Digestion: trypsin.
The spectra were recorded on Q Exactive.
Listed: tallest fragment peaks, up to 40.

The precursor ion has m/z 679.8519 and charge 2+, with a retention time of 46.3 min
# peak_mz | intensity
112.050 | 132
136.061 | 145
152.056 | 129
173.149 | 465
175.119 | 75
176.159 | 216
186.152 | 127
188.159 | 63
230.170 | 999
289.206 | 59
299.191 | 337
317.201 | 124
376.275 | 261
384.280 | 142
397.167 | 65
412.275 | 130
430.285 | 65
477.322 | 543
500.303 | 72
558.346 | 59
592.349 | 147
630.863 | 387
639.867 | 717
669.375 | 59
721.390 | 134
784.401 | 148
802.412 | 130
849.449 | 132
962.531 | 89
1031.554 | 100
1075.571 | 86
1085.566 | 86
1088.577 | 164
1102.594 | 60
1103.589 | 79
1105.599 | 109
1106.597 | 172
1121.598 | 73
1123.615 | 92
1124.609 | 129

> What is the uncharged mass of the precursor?
1357.689 Da, i.e. (m/z − 1.00728) × 2.

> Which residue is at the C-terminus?
Residue: lysine (K).

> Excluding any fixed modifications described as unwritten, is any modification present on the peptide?
Yes. The peptide carries the following: a TMT 6/10/11-plex tag on the N-terminus, phosphorylation on S1 and a TMT 6/10/11-plex tag on K7.

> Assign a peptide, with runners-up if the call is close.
{"(+229.16)-S(+79.97)IQEDTK(+229.16)": 0.99}

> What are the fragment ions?
intact tag	230.170
y1	376.275
b1	397.167
b2-98	412.275
y2	477.322
y3	592.349
precursor-98(2+)	630.863
b4-98	669.375
y4	721.390
b5-98	784.401
y5	849.449
y6	962.531